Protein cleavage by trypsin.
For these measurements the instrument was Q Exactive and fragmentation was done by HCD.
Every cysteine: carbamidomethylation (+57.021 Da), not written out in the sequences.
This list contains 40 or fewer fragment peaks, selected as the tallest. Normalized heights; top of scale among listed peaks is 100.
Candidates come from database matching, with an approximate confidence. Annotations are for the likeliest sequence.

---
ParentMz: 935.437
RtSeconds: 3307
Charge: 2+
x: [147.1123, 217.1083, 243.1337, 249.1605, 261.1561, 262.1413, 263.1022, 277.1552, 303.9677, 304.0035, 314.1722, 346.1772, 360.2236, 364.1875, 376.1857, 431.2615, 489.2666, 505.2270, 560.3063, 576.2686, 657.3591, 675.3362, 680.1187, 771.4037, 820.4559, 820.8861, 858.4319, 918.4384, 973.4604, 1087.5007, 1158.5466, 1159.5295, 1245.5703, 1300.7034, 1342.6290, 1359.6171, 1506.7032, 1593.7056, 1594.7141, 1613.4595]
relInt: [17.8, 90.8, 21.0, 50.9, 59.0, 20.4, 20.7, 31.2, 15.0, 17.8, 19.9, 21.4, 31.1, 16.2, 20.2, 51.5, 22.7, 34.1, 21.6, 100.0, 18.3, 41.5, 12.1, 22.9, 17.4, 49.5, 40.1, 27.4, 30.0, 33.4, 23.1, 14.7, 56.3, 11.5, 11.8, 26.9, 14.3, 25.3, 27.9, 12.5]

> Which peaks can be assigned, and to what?
147.1123	y1 +K
262.1413	y2 +D
489.2666	y4 +NL
560.3063	y5 +A
657.3591	y6 +P
771.4037	y8 +GG
858.4319	y9 +S
973.4604	y10 +D
1087.5007	y11 +N
1158.5466	y12 +A
1245.5703	y13 +S
1359.6171	y14 +N
1506.7032	y15 +F
1593.7056	y16 +S
277.1552	b2 +IY
364.1875	b3 +S
346.1772	b3-H2O
249.1605	a2
1594.7141	y16 M+1

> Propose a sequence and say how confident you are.
IYSFNSANDSGGPANLDK (99%)

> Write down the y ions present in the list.
y1, y2, y4, y5, y6, y8, y9, y10, y11, y12, y13, y14, y15 and y16.

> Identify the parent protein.
ATP-dependent RNA helicase DHX29 (DHX29, E1B9N7), residues 64 to 81.

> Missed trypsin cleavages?
Missed cleavages: none.

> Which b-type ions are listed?
b2 and b3.